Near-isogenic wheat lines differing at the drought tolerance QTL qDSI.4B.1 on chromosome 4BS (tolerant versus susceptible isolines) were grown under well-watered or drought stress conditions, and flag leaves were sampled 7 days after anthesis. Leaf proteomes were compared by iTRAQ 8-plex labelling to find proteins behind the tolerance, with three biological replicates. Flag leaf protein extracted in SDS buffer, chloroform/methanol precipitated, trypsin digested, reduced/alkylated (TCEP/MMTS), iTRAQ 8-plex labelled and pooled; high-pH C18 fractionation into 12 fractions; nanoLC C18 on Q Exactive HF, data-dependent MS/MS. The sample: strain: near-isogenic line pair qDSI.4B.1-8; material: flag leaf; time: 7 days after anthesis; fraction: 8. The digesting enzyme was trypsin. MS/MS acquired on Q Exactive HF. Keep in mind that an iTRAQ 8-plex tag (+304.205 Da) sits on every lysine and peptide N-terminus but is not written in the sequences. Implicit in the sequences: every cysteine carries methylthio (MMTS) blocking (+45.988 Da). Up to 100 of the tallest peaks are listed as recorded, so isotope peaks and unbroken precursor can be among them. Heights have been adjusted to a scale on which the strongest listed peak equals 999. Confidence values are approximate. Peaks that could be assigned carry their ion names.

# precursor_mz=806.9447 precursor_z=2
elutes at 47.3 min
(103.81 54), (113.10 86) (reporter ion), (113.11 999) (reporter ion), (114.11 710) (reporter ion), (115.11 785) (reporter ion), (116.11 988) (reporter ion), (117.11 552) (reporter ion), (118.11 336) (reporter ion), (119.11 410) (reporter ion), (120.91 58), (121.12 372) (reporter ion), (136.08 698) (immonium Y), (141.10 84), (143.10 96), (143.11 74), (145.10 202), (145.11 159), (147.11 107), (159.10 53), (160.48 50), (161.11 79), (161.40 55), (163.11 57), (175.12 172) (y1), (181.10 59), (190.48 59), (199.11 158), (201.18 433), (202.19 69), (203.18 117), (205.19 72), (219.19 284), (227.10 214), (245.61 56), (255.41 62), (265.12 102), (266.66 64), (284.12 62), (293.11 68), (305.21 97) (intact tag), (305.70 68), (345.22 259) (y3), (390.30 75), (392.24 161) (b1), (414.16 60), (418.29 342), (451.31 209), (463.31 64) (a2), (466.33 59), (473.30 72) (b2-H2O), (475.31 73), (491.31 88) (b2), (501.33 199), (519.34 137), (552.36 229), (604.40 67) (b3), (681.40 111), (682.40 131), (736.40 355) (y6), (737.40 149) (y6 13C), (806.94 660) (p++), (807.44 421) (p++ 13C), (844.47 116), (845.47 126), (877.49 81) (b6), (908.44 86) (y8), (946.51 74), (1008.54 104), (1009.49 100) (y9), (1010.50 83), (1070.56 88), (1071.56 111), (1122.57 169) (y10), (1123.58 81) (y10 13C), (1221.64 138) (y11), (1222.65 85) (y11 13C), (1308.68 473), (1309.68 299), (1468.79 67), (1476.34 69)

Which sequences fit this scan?
SVITGDVYEGIR
Probability: 0.99

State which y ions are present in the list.
y1, y3, y6, y8, y9, y10 and y11.

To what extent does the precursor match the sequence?
By calculation the m/z is 806.9460, which means an error of -1.6 ppm.

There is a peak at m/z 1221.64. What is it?
m/z 1221.64 is identified as y11, representing the last 11 residues (VITGDVYEGIR), charge 1+.